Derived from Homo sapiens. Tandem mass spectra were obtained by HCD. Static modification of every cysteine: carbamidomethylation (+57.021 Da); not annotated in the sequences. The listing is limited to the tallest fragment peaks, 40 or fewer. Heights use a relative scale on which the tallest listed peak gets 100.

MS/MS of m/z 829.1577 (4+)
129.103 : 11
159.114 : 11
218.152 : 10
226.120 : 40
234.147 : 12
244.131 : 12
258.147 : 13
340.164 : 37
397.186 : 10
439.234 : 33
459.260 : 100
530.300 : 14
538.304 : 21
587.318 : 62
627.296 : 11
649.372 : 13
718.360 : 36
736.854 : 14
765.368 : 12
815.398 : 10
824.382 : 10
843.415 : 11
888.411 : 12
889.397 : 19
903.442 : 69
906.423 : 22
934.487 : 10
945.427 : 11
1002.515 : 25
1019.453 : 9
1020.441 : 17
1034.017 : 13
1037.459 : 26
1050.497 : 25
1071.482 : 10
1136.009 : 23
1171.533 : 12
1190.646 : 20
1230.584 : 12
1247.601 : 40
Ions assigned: y1-H2O at 129.103; int PQ at 226.120; y2 at 234.147; int TGV at 258.147; int PQN at 340.164; int PQNV at 439.234; y4 at 459.260; y5 at 530.300; int PQNVV at 538.304; y6 at 587.318; int PLPQNV at 649.372; y7 at 718.360; y15++ at 736.854; y16++ at 765.368; b9-H2O at 888.411; b9-NH3 at 889.397; y9 at 903.442; b9 at 906.423; y10 at 1002.515; b10-H2O at 1019.453; b10-NH3 at 1020.441; y21++ at 1034.017; b10 at 1037.459; b12-NH3 at 1230.584; b12 at 1247.601
Putative IDs: {"FMGNAQTGVMPLPQNVVGPQGGMVGQMGAPQSK": 0.90}
PTMs: none
Calculated monoisotopic mass: 3312.5876 Da
Precursor error: +4.3 ppm
Explained intensity: 78%
Taxon: Homo sapiens